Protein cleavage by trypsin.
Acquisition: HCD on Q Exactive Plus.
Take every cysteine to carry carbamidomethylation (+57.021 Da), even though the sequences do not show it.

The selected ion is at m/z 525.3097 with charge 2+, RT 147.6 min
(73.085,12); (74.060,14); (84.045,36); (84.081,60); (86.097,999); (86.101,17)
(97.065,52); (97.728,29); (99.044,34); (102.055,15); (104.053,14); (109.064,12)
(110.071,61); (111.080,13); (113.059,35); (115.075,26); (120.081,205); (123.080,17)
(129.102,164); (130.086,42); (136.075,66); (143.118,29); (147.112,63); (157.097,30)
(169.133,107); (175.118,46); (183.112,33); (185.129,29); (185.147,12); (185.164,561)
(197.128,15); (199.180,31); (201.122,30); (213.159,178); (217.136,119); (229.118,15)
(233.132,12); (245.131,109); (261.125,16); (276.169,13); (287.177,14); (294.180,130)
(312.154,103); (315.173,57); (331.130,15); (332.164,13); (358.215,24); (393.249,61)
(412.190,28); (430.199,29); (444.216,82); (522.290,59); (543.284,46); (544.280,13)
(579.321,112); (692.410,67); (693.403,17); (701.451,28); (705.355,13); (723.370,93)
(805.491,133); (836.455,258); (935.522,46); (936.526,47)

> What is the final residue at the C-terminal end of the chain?
Residue: arginine (R).

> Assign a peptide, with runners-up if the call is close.
LMLLGSIFR, 0.90

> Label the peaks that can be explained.
86.097: L/I immonium
104.053: M immonium
120.081: F immonium
175.118: y1
217.136: a2
245.131: b2
358.215: b3
579.321: y5
692.410: y6
805.491: y7
936.526: y8

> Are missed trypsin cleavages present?
None.

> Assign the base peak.
What appears at m/z 86.097 is L/I immonium, namely the immonium ion of leucine or isoleucine.